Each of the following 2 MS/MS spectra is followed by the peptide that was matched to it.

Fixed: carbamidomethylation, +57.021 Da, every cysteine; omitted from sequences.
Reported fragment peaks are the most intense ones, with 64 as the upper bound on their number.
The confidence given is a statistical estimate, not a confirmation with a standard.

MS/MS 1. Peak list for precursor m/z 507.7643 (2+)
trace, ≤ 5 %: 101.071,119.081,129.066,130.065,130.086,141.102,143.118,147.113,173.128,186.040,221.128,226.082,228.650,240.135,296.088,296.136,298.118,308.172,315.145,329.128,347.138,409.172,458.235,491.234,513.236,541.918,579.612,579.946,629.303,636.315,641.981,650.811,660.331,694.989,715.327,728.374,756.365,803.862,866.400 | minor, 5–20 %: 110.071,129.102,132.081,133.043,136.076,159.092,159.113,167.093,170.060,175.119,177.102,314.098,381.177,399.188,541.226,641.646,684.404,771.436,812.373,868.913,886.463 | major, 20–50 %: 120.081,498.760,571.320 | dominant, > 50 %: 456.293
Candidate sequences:
1) QN(deam)SIDPALR (good)
Calculated monoisotopic mass: 1013.5142 Da
Matched intensity: 44%
Cleavages seen: 6 of 8
Order taken from the database: P6-L8
Fragment annotation: 101.071 (a1), 175.119 (y1), 226.082 (b2-H2O), 228.650 (y4 2+), 314.098 (b3-NH3), 456.293 (y4), 498.760 (precursor-H2O 2+), 541.226 (b5-H2O), 571.320 (y5), 684.404 (y6), 771.436 (y7), 886.463 (y8)

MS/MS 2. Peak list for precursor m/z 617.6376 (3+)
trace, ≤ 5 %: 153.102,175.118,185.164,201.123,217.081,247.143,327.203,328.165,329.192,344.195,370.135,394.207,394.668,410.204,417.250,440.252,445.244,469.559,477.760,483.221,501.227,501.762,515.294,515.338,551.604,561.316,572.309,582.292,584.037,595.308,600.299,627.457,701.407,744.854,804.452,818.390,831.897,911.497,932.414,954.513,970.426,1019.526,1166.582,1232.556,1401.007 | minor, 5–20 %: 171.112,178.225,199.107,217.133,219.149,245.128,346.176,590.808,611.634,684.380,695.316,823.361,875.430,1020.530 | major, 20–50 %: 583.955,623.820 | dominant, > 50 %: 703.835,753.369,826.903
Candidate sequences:
1) TPFVCGCTNLGEALRR (firm)
Calculated monoisotopic mass: 1849.8927 Da
Matched intensity: 83%
Cleavages seen: 10 of 15
Order taken from the database: T8-L10, G11-E12, A13-R15
Fragment annotation: 171.112 (a2), 175.118 (y1), 199.107 (b2), 217.133 (int(PF-CO)), 219.149 (int(FV-CO)), 245.128 (int(PF)), 247.143 (int(FV)), 328.165 (b3-H2O), 344.195 (int(PFV)), 346.176 (b3), 417.250 (a4), 445.244 (b4), 515.294 (y9 2+), 515.338 (y4), 551.604 (y14 3+), 583.955 (y15 3+), 595.308 (y10 2+), 611.634 (precursor-H2O 3+), 623.820 (y11 2+), 684.380 (y6-NH3), 695.316 (y12-NH3 2+), 701.407 (y6), 703.835 (y12 2+), 744.854 (y13-NH3 2+), 753.369 (y13 2+), 818.390 (y14-NH3 2+), 826.903 (y14 2+), 875.430 (y15 2+), 911.497 (y8-NH3)

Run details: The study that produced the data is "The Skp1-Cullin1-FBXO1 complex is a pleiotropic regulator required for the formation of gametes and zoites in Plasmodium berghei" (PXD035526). The analysed material came from Plasmodium berghei anka.